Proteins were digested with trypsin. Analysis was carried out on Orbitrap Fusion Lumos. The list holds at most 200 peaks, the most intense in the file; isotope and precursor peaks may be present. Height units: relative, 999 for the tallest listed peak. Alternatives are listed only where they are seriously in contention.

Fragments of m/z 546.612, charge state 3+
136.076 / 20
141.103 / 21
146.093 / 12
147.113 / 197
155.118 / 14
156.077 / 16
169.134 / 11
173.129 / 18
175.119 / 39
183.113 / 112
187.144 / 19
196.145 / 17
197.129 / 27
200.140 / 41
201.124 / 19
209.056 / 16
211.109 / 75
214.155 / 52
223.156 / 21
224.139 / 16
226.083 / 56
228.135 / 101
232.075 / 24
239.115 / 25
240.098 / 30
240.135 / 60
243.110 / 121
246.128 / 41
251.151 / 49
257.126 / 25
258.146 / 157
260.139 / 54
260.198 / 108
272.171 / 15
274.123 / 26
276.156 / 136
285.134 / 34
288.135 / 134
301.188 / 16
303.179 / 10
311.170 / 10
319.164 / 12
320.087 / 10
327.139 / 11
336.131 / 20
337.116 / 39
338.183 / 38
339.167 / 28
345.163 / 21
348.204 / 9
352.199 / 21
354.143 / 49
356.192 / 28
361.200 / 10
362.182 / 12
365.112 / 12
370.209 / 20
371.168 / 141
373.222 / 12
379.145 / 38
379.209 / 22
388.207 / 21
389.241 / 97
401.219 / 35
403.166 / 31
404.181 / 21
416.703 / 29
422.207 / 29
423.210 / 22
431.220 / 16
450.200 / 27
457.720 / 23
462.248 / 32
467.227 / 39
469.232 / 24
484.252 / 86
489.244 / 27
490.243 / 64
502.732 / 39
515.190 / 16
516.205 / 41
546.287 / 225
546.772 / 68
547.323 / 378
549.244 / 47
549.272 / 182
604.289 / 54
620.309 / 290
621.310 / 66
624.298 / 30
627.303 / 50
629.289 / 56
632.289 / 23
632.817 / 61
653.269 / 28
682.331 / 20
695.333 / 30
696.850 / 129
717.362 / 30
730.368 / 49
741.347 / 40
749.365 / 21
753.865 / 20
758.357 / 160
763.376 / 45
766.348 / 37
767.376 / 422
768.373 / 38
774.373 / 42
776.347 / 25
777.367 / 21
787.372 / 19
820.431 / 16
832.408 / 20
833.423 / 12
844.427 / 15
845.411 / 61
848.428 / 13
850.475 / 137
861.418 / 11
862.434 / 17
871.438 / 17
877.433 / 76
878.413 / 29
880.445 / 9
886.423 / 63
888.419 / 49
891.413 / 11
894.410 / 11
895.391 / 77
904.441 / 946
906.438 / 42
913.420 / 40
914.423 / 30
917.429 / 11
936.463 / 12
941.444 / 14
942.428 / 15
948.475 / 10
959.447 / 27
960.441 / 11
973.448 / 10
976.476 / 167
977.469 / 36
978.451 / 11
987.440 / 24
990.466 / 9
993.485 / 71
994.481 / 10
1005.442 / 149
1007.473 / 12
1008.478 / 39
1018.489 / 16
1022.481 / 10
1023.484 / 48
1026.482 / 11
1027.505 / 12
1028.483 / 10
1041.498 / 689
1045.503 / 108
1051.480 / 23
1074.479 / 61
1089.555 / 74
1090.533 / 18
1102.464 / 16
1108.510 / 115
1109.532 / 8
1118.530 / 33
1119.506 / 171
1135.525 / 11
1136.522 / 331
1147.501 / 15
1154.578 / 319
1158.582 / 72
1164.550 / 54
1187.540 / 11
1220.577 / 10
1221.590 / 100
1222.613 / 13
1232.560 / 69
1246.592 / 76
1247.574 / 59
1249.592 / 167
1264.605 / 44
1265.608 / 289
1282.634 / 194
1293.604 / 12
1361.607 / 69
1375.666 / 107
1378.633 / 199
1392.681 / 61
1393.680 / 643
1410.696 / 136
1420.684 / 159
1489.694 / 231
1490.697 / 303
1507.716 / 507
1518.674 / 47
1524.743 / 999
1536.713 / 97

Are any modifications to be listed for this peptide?
Yes. Reportable: carbamidomethylation on C10.

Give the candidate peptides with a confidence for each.
1. INQQLHHFAC(+57.02)LEK	99%

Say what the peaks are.
147.113: y1 | 200.140: a2 | 211.109: b2-17 | 223.156: internal-LH-28 | 228.135: b2 | 232.075: internal-AC(+57.02) | 243.110: internal-NQ | 246.128: internal-C(+57.02)L-28 | 251.151: internal-LH | 257.126: internal-QQ | 258.146: y2-18 | 274.123: internal-C(+57.02)L | 276.156: y2 | 285.134: internal-HF | 338.183: b3-18 | 339.167: b3-17 | 345.163: internal-AC(+57.02)L | 356.192: b3 | 370.209: internal-QQL | 371.168: internal-NQQ | 379.145: internal-FAC(+57.02) | 379.209: internal-QLH | 388.207: internal-LHH | 389.241: y3 | 403.166: internal-C(+57.02)LE | 467.227: b4-17 | 484.252: b4 | 516.205: internal-HFAC(+57.02) | 549.272: y4 | 620.309: y5 | 621.310: y5 iso1 | 632.817: y10-18^2+ | 696.850: y11-18^2+ | 749.365: y6-18 | 753.865: y12-18^2+ | 767.376: y6 | 768.373: y6 iso1 | 886.423: y7-18 | 904.441: y7 | 1023.484: y8-18 | 1041.498: y8 | 1089.555: b9 | 1154.578: y9 | 1221.590: a10 | 1232.560: b10-17 | 1249.592: b10 | 1265.608: y10-17 | 1282.634: y10 | 1392.681: y11-18 | 1393.680: y11-17 | 1410.696: y11 | 1507.716: y12-17 | 1524.743: y12

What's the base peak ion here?
m/z 1524.743 is labelled y12, which refers to the last 12 residues (NQQLHHFACLEK), charge 1+.

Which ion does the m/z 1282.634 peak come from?
The ion y10 accounts for m/z 1282.634: the last 10 residues (QLHHFACLEK), charge 1+.